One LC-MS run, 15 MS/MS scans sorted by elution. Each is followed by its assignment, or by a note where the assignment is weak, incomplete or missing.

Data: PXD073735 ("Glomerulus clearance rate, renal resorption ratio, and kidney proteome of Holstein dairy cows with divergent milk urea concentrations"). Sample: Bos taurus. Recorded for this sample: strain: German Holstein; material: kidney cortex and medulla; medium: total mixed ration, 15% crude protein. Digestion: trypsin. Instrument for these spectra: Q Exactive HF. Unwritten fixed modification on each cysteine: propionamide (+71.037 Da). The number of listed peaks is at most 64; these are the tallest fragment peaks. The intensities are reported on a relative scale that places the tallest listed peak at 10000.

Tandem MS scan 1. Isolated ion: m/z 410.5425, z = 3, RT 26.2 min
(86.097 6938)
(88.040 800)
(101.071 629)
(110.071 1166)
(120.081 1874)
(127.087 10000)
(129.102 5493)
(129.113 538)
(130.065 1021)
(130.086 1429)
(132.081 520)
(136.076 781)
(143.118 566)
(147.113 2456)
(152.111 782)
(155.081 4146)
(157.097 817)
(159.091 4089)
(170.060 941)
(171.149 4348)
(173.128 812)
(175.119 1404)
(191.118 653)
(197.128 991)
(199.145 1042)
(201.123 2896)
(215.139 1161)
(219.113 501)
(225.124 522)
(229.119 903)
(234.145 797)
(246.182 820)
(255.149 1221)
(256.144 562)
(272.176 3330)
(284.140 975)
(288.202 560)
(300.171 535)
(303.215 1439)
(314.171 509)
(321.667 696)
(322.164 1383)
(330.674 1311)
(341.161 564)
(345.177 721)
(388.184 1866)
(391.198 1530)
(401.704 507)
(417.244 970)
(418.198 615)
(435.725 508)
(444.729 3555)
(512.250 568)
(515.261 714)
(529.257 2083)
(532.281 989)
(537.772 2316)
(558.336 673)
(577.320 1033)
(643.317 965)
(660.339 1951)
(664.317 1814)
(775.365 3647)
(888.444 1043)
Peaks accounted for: a2 at 127.087; imm(L/I) at 86.097; y1-H2O at 129.102; b2 at 155.081; imm(W) at 159.091; y6 at 775.365; y7++ at 444.729; WL-CO internal at 272.176; LD-CO internal at 201.123; y1 at 147.113; y8++ at 537.772; y8-NH3++ at 529.257; y5 at 660.339; y6++ at 388.184; y9+++ at 391.198; y2 at 303.215; y1-NH3 at 130.086; y5-NH3++ at 322.164; y5++ at 330.674; y7 at 888.444; y4 at 532.281; PW internal at 284.140; y5-NH3 at 643.317; LD internal at 229.119; imm(D) at 88.040; y2++ at 152.111; y4-NH3 at 515.261; y5-H2O++ at 321.667; imm(Q) at 101.071; PWLD internal at 512.250; b3 at 341.161; PW-CO internal at 256.144; imm(R) at 129.113; WL internal at 300.171; y7-H2O++ at 435.725
Sequences that fit:
1. GPWLDQNDRK with an M+1 precursor (confident, 99%)

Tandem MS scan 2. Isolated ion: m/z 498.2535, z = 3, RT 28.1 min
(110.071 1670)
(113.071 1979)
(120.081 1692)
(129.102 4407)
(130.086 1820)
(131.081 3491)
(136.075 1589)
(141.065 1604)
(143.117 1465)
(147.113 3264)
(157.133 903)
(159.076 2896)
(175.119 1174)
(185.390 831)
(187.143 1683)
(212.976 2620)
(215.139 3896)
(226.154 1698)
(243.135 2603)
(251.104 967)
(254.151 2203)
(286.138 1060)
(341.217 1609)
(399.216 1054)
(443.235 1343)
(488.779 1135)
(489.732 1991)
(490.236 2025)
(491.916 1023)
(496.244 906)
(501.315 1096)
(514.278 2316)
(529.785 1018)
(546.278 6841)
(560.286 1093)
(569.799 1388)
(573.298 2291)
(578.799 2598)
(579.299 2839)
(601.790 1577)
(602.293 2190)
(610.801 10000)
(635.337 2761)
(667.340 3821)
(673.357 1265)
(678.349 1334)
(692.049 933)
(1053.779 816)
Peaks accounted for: y10++ at 610.801; y9++ at 546.278; y1-H2O at 129.102; TI internal at 215.139; y11++ at 667.340; a2 at 131.081; y1 at 147.113; b2 at 159.076; y10-CH4SO++ 13C at 579.299; IE internal at 243.135; y10-CH4SO++ at 578.799; b5 at 514.278; b3-H2O at 254.151; y10-NH3++ at 602.293; y8++ 13C at 490.236; y8++ at 489.732; y1-NH3 at 130.086; TI-CO internal at 187.143; b2-H2O at 141.065; y10-H2O++ at 601.790; precursor-H2O+++ at 491.916; y4 at 496.244
Sequences that fit:
1. GTIEINPRDTM[Oxidation]TK with an M+1 precursor (confident, 99%)

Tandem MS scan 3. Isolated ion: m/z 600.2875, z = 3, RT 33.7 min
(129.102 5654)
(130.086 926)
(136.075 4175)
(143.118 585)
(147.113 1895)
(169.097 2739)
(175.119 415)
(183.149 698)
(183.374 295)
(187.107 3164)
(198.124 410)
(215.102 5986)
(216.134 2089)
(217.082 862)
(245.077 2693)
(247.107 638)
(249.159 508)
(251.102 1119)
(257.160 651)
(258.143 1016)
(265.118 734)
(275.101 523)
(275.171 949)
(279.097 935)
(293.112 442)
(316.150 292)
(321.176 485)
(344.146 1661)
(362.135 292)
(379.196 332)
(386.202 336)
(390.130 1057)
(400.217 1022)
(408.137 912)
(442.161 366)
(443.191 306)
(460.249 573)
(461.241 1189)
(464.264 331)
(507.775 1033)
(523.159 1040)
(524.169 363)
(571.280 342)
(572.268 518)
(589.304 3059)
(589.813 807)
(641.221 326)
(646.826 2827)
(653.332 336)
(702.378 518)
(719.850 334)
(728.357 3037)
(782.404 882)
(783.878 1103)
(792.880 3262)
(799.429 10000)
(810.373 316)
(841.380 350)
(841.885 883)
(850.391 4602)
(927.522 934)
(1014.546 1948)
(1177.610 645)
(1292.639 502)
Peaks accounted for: y7 at 799.429; b2 at 215.102; y1-H2O at 129.102; y14++ at 850.391; imm(Y) at 136.075; y13++ at 792.880; a2 at 187.107; y12++ at 728.357; y11++ at 646.826; DE internal at 245.077; SK internal at 216.134; y9 at 1014.546; y1 at 147.113; b3 at 344.146; y4 at 461.241; YS internal at 251.102; y13-H2O++ at 783.878; DEY-H2O internal at 390.130; y9++ at 507.775; y7++ at 400.217; y2-NH3 at 258.143; y2 at 275.171; YD internal at 279.097; y8 at 927.522; y1-NH3 at 130.086; DEY internal at 408.137; y14-NH3++ at 841.885; y7-NH3 at 782.404; DE-CO internal at 217.082; EY-CO internal at 265.118; y2-H2O at 257.160; y10 at 1177.610; EY-H2O internal at 275.101; y5-NH3 at 572.268; y6 at 702.378; y11 at 1292.639; EY internal at 293.112; SK-H2O internal at 198.124; YDY internal at 442.161; y14-H2O++ at 841.380; y3-H2O at 386.202; y12-NH3++ at 719.850; YSK internal at 379.196; y8++ at 464.264; QGQ[Deamidated]Q internal at 443.191; a3 at 316.150
Sequences that fit:
1. VDEYDYSKPIQGQ[Deamidated]QK (tentative, 50%)
2. VDEYDYSKPIQ[Deamidated]GQQK (tentative, 45%)
Positional isomers that this scan does not fully resolve.

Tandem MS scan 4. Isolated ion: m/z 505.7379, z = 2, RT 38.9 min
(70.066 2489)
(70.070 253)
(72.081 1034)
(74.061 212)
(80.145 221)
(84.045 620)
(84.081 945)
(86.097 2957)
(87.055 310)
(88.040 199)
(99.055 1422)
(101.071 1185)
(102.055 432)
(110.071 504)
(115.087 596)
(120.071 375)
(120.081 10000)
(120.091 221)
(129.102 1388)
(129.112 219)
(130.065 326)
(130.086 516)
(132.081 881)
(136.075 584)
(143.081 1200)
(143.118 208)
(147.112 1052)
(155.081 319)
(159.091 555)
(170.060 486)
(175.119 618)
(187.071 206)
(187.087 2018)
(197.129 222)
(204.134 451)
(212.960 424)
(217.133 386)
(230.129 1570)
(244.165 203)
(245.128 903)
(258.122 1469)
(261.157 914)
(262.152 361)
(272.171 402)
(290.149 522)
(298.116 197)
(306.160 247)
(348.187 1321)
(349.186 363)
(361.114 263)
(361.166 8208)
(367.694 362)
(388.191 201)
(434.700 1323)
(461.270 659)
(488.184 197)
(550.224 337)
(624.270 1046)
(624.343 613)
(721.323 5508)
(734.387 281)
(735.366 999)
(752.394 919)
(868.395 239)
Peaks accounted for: imm(F) at 120.081; y6++ at 361.166; y6 at 721.323; imm(P) at 70.066; y7++ at 434.700; b2 at 143.081; y5 at 624.270; y2-NH3 at 245.128; y1 at 175.119; a2 at 115.087; imm(W) at 159.091; b3 at 290.149; y3 at 349.186; y2 at 262.152; y4-NH3 at 550.224; PG internal at 155.081; y7 at 868.395; imm(R) at 129.112
Sequences that fit:
1. AAFPGW[Dioxidation]SSR (fairly confident, 90%)

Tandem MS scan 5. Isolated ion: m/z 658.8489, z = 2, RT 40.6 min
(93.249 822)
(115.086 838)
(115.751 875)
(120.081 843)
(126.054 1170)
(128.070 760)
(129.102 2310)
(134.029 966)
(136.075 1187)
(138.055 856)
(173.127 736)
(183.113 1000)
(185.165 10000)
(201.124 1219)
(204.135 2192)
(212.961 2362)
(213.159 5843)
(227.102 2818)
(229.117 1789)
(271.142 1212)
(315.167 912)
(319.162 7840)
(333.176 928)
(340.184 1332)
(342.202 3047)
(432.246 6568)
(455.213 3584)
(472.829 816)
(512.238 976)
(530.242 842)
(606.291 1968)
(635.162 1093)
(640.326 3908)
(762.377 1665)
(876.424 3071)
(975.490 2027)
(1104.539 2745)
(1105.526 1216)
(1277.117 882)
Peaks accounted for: a2 at 185.165; y4 at 432.246; b2 at 213.159; y8 at 876.424; b3 at 342.202; y10 at 1104.539; y1-H2O at 129.102; y2 at 204.135; y9 at 975.490; y5 at 606.291; VE internal at 229.117; y7 at 762.377; VE-CO internal at 201.124; VNG internal at 271.142; y3 at 333.176; y3-H2O at 315.167
Sequences that fit:
1. IVEVNGVCVEGK (confident, 99%)

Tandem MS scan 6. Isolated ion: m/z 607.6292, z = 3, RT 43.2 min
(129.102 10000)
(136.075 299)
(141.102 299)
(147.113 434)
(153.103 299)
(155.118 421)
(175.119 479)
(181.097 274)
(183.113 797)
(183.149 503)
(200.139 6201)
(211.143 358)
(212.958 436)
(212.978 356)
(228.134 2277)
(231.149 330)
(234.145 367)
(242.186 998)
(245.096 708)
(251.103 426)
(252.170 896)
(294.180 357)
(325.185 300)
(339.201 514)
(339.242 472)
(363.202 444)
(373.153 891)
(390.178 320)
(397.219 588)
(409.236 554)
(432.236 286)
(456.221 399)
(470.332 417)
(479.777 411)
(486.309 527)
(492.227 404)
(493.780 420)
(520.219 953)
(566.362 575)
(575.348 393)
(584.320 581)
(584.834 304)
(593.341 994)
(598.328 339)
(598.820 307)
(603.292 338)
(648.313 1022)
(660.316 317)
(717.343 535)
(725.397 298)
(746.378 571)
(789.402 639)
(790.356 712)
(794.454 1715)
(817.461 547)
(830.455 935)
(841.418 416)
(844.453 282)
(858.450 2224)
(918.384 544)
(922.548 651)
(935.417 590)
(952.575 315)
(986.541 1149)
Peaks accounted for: b2 at 242.186; y13++ at 790.356; y7 at 935.417; y7-NH3 at 918.384; y6 at 717.343; y1 at 175.119; b3 at 339.242; y5 at 660.316; y3 at 432.236
Sequences that fit:
1. LKPGTM[Oxidation]IEW[Dioxidation]GNNWAR (doubtful, 35%)

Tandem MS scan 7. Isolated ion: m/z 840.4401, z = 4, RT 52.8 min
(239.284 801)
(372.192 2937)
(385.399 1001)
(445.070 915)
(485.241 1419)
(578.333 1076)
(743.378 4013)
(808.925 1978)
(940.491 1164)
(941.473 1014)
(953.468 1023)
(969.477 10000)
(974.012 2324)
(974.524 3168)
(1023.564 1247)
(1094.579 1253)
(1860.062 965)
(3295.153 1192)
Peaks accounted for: y9 at 969.477; y7 at 743.378; y7++ at 372.192; b21++ at 974.012; y9++ at 485.241; b24++ at 1094.579; b22++ at 1023.564; b10 at 940.491; b7 at 578.333
Sequences that fit:
1. LGPAPAAYQAPETKPGVLAGGVAAAEPEPQSQAGR with an M+2 precursor (tentative, 60%)

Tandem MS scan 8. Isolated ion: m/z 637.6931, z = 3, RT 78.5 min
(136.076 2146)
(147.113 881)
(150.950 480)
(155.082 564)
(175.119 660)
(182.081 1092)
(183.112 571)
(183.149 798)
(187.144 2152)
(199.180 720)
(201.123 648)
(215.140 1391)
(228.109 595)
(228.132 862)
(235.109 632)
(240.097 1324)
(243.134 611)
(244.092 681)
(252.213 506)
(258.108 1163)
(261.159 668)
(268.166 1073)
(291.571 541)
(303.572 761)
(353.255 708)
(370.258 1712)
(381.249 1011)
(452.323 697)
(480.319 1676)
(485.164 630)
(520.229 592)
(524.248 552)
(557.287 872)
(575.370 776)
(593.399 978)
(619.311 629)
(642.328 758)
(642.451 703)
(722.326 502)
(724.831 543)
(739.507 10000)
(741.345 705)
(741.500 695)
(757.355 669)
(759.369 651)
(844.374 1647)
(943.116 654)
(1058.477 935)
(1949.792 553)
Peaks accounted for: y7 at 739.507; a2 at 187.144; y7++ at 370.258; PGLLV internal at 480.319; b2 at 215.140; IPG internal at 268.166; IPGL internal at 381.249; PGLLVL internal at 593.399; b10 at 1058.477; y1 at 147.113; b5 at 557.287; b7-H2O at 741.345; y6 at 642.451
Sequences that fit:
1. TLDQVSDANNIPGLLVLK with an M+1 precursor (fairly confident, 90%)

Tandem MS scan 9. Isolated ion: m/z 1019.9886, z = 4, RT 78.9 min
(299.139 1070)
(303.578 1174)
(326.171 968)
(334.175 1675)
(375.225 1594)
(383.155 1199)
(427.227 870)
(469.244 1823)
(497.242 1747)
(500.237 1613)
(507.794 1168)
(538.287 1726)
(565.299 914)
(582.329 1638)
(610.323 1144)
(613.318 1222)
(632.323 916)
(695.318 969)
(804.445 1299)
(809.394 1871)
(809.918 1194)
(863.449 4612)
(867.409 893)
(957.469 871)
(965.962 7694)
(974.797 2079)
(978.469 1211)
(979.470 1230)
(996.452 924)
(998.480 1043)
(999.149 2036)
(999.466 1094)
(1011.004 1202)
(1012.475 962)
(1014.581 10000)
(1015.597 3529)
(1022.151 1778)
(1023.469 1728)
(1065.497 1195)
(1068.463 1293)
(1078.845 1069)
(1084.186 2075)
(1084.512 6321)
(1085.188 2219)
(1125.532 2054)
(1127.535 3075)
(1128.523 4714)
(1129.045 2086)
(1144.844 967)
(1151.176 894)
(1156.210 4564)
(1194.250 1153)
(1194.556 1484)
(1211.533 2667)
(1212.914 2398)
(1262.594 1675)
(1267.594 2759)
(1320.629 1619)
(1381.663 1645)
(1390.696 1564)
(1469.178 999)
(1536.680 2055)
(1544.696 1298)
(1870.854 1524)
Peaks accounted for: y17++ at 965.962; y31+++ 13C at 1084.512; y20++ at 1128.523; y7 at 863.449; y33+++ at 1156.210; y35+++ at 1212.914; y27+++ at 974.797; y31+++ at 1084.186; y9 at 1125.532; y14++ at 809.394; a4 at 469.244; y29+++ at 1022.151; b4 at 497.242; y18++ at 1023.469; y4 at 538.287; YGL internal at 334.175; y10 at 1262.594; a5 at 582.329; y3 at 375.225; y8 13C at 979.470; y8 at 978.469; b10-H2O at 1065.497; b5 at 610.323; y28+++ at 998.480; DPL internal at 326.171; b9 at 1012.475
Sequences that fit:
1. LYYGLSEGEAAGRPSGPDPLDPTDLNGAHFDPEVYLDK with an M+1 precursor (fairly confident, 90%)

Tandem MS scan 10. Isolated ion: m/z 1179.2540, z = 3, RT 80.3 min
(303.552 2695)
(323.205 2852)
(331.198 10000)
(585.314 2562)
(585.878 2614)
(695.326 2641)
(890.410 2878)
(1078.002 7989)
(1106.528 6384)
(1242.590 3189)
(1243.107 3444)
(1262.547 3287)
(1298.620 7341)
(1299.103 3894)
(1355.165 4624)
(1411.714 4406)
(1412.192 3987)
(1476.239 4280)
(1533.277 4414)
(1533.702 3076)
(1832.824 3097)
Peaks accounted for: y3 at 331.198; y21++ at 1078.002; y26++ at 1298.620; y22++ at 1106.528; y27++ at 1355.165; y28++ at 1411.714; y29++ at 1476.239; y12 at 1262.547; y18 at 1832.824; y8 at 890.410; PPK internal at 323.205; b8-H2O at 695.326
Sequences that fit:
1. VAGDGALELLLEAAGPPKPTTAAEGAEDQDSTQPSK with an M+1 precursor (fairly confident, 90%)

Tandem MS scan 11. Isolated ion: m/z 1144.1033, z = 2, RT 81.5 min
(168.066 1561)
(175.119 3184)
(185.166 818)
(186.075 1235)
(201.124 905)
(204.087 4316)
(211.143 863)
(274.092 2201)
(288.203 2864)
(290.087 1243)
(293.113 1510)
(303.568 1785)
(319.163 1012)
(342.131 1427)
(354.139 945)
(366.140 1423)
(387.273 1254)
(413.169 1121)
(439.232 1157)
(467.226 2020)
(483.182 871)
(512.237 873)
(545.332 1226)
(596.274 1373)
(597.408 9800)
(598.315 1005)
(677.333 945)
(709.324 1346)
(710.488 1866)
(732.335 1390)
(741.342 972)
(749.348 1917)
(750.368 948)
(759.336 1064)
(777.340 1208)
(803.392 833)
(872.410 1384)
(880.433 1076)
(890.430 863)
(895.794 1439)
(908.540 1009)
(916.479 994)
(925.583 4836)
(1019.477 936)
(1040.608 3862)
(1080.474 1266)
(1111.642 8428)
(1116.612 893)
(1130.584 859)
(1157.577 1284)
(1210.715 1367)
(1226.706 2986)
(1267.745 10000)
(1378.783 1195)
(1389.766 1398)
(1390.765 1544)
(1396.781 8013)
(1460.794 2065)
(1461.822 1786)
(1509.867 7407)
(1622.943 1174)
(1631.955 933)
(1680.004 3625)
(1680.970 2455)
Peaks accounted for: y12 at 1267.745; y5 at 597.408; y10 at 1111.642; y13 at 1396.781; y14 at 1509.867; y8 at 925.583; y9 at 1040.608; y1 at 175.119; y2 at 288.203; a8 at 749.348; y6 at 710.488; b2 at 293.113; b9-H2O at 872.410; y11 at 1210.715; y3 at 387.273; b8 at 777.340; y13-H2O at 1378.783; y15 at 1622.943; b8-H2O at 759.336; b10 at 1019.477; LP internal at 211.143; b9 at 890.430
Sequences that fit:
1. YEEGGAGLLEGVADSQLPLVLR with an M+1 precursor (confident, 99%)

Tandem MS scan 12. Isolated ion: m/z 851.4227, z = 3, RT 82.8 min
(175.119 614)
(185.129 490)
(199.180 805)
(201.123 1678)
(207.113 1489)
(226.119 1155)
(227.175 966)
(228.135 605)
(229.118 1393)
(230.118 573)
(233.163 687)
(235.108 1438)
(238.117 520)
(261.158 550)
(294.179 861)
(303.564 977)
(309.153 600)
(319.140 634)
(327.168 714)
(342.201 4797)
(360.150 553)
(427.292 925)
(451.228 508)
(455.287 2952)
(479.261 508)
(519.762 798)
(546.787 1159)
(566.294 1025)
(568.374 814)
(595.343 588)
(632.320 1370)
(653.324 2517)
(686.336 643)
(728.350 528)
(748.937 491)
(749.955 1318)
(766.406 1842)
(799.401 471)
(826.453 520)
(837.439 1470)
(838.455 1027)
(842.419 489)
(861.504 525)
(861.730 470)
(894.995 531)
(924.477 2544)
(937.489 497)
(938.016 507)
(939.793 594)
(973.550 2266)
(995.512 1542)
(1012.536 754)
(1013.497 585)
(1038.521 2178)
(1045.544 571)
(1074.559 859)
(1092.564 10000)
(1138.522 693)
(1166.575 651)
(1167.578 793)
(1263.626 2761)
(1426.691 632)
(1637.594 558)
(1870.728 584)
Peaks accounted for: no assignments
Sequences that fit: unknown

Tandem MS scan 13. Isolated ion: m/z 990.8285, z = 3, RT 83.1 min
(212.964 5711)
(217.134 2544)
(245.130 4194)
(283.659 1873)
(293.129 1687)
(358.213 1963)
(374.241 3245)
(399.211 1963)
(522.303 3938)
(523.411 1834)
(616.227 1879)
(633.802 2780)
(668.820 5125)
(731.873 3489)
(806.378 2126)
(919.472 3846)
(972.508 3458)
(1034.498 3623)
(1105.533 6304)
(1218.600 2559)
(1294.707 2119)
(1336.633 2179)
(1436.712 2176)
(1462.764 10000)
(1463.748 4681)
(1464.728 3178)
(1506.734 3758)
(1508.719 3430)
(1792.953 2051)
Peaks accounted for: y11 at 1105.533; b13++ at 668.820; PF internal at 245.130; y9 at 919.472; b15 at 1506.734; y10 at 1034.498; y14++ at 731.873; y4 at 374.241; y12 at 1218.600; PF-CO internal at 217.134; b13 at 1336.633; y8 at 806.378; PFL internal at 358.213
Sequences that fit:
1. ETHPGPFPPTFGAVAPFLADLDTTDGLGK with an M+2 precursor (fairly confident, 90%)

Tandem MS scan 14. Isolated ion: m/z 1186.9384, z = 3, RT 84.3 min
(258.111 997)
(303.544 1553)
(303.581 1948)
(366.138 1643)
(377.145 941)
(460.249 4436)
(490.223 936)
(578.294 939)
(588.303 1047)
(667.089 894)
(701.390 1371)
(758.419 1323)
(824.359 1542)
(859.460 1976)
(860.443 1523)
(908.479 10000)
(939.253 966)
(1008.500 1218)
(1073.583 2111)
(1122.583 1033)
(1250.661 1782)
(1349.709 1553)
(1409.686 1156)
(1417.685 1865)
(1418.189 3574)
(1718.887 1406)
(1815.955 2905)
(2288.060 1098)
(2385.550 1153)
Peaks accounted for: y17++ at 908.479; y4 at 460.249; y17 at 1815.955; y10 at 1073.583; y8 at 859.460; y16 at 1718.887; y6 at 701.390; y7 at 758.419; y5 at 588.303; PGFLY internal at 578.294
Sequences that fit:
1. YEALETPGFLYMDVLPPQATTFTLTGLQPSTR with an M+1 precursor (fairly confident, 90%)

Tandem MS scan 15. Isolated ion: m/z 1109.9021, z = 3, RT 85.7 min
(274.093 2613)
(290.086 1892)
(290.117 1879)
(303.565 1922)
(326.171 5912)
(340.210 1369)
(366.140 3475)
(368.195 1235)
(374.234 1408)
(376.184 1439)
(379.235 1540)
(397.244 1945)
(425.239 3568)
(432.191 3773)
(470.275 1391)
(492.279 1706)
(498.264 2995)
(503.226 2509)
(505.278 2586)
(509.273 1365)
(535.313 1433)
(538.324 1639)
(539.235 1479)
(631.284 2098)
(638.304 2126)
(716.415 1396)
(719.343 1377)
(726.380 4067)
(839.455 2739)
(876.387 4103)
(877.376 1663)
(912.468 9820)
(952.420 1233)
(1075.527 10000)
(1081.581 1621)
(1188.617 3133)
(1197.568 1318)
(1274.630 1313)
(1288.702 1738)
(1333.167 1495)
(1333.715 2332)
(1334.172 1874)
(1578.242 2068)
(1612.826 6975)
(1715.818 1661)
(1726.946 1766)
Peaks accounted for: y8 at 1075.527; y7 at 912.468; y13 at 1612.826; PLD internal at 326.171; b10 at 876.387; b5 at 432.191; PLDV internal at 425.239; y9 at 1188.617; y4 at 505.278; b6 at 503.226; PYFMV internal at 638.304; b7 at 631.284; b3 at 290.117; PLDVL internal at 538.324; PYFM internal at 539.235; FVE internal at 376.184; y3 at 374.234; b5-CH4SO at 368.195
Sequences that fit:
1. AAM[Oxidation]AAAQSGTPGPVFVELPLDVLYPYFMVQK with an M+1 precursor (fairly confident, 90%)